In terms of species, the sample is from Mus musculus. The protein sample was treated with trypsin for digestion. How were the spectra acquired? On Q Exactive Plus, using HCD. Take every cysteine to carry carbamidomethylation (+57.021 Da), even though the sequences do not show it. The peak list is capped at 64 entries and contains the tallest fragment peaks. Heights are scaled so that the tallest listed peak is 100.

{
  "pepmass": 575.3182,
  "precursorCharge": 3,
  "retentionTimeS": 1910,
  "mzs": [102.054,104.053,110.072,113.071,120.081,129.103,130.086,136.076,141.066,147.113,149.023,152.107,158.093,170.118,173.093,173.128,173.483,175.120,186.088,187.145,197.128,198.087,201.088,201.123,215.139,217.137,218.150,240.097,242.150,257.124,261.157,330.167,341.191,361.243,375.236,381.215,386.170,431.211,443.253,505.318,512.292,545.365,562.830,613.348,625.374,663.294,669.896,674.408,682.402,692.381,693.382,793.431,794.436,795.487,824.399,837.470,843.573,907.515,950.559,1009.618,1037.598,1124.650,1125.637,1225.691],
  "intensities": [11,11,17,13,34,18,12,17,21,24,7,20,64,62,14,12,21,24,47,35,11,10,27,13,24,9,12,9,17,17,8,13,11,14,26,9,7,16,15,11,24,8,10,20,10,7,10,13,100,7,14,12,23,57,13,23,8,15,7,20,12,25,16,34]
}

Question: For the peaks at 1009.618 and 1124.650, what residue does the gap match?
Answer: That is a gap of 115.032, so it matches aspartate (D) (residue mass 115.027).

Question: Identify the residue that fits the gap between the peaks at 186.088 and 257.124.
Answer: gap=71.036; residue=alanine (A); residue mass=71.037

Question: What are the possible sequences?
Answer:
1. NAAEITDK(hib)LGLHSLR	0.90

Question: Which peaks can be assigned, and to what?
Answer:
102.05: imm. E
110.07: imm. H
158.09: a2
173.09: int. AE-CO
173.13: int. SL-CO
175.12: y1
186.09: b2
187.15: int. IT-CO
197.13: int. IT-H2O
201.09: int. AE
201.12: int. SL
215.14: int. IT
240.10: b3-NH3
257.12: b3
330.17: int. DK(hib)
375.24: y3
386.17: b4
443.25: int. DK(hib)L
505.32: y8^2+
512.29: y4
562.83: y9^2+
613.35: y10^2+
625.37: y5
669.90: y11^2+
682.40: y6
795.49: y7
1009.62: y8
1124.65: y9
1225.69: y10

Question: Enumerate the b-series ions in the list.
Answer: b2, b3 and b4.

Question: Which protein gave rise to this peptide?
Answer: ADP-ribosylation factor 1 (Arf1, P84078), residues 135 to 149; number of other genes with the same peptide: 2.